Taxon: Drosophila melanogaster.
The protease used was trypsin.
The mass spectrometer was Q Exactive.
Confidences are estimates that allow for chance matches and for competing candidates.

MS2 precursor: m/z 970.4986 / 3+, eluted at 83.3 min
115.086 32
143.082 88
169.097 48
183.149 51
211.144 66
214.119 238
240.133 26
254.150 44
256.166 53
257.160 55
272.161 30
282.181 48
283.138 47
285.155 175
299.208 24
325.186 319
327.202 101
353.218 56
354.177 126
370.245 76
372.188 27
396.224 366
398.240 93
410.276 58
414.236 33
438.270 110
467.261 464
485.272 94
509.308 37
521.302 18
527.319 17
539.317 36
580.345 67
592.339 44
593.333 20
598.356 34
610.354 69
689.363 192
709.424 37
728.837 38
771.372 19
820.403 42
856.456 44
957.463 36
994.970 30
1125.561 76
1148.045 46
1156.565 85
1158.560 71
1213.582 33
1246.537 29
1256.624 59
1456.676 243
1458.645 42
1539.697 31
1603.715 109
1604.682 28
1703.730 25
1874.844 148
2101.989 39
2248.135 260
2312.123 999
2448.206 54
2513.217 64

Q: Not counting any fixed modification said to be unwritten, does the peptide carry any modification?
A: Yes, the peptide carries oxidation on M15 and carbamidomethylation on C18.

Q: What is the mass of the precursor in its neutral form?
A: In daltons, 2908.474, from (m/z − 1.00728) × 3.

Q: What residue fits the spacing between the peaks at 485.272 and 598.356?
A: The peaks are 113.084 apart, matching leucine or isoleucine (L/I) with residue mass 113.084.

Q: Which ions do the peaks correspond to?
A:
y_7+ 689.363
y_8+ 820.403
y_9+ 957.463
y_11+ 1246.537
y_13+ 1456.676
y_13++ 728.837
y_14+ 1603.715
y_19+ 2101.989
y_21+ 2312.123
y_21++ 1156.565
y_23++ 1256.624
b_2+ 143.082
b_3+ 214.119
b_4+ 285.155
b_5+ 398.240
b_6+ 485.272
b_7+ 598.356
y_3-H2O+ 299.208
y_21-CH4SO+ 2248.135
y_21-NH3++ 1148.045
b_6-H2O+ 467.261
b_7-H2O+ 580.345
a_2+ 115.086
a_4+ 257.160
a_5+ 370.245
int. LP-CO 183.149
int. LP 211.144
int. ALS-H2O 254.150
int. AAL 256.166
int. ALS 272.161
int. PLN 325.186
int. AAAL 327.202
int. LPLN 438.270
int. PLNIT 539.317
int. PLNITA 610.354

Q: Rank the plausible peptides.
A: AAAALSLPLNITAVM[+15.9949]PLC[+57.0215]EHMPSGMAVK
Assignment confidence: 99%